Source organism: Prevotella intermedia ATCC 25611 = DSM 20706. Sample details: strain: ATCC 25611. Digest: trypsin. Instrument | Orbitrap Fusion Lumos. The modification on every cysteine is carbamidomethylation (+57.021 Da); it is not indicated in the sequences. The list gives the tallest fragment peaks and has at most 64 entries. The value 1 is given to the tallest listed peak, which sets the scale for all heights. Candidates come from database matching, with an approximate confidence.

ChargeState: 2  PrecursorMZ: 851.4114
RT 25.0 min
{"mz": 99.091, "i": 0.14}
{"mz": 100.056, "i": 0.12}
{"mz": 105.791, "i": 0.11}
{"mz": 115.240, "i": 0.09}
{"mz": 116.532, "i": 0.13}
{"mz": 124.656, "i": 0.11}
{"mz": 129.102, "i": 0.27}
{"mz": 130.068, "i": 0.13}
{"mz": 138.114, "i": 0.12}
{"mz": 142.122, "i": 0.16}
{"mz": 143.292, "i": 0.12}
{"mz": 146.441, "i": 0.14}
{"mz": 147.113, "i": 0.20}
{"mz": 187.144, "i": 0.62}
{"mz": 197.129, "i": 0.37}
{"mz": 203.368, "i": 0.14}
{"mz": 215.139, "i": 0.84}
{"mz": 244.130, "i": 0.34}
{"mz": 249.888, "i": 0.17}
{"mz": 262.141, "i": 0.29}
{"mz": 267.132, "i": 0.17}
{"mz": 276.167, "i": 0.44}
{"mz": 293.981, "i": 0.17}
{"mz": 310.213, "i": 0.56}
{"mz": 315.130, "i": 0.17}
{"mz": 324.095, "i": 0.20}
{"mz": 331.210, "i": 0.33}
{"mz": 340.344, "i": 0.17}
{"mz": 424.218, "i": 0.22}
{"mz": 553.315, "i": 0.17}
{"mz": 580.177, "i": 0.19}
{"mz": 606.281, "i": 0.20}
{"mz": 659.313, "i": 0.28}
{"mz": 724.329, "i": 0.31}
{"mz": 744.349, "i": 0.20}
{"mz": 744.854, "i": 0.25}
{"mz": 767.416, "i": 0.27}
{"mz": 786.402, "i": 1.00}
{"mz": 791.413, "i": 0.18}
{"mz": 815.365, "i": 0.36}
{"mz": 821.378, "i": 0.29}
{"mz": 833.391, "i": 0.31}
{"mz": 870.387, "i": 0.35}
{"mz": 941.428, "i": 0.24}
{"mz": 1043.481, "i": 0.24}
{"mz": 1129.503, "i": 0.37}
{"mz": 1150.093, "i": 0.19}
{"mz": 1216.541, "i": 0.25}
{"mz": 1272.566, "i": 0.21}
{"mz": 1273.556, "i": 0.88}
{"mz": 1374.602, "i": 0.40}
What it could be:
#1 LTLTGSSTASDDKYN[Deamidated]K | fairly confident
Molecular formula: C71H116N18O30; Monoisotopic mass: 1700.8105 Da; Matched intensity: 45%; Cleavages seen: 9 of 15; Observed mass: 1700.808 Da; Order not fixed by the main ion series: L1-T2, S7-T8, S10-Y14
Matched peaks: y1-H2O at 129.10, y1 at 147.11, a2 at 187.14, b2-H2O at 197.13, b2 at 215.14, y2-H2O at 244.13, y2 at 262.14, b3-H2O at 310.21, y14++ at 744.35, y14++ M+1 at 744.85, y7 at 870.39, y8 at 941.43, y10 at 1129.50, y11 at 1216.54, y12 at 1273.56, y13 at 1374.60